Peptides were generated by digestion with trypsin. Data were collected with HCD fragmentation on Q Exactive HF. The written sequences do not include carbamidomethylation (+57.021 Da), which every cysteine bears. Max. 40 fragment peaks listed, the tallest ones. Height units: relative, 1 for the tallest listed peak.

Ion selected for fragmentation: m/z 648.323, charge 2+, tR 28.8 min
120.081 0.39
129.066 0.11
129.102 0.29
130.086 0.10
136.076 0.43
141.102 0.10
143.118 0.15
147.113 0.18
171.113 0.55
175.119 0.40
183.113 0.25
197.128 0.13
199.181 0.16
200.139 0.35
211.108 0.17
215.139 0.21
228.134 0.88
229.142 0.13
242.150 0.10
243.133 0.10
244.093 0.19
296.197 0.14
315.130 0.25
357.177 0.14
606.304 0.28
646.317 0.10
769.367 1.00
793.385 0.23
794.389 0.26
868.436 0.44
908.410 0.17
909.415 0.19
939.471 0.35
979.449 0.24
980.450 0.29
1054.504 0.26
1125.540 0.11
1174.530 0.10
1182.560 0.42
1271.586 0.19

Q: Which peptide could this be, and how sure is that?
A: {"IGADAVYCLASR": "99%"}

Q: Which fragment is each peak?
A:
129.066 GA internal
136.076 immonium Y
143.118 a2
171.113 b2
175.119 y1
242.150 b3
244.093 GAD internal
315.130 GADA internal
357.177 b4
606.304 y5
769.367 y6
868.436 y7
939.471 y8
1054.504 y9
1125.540 y10
1182.560 y11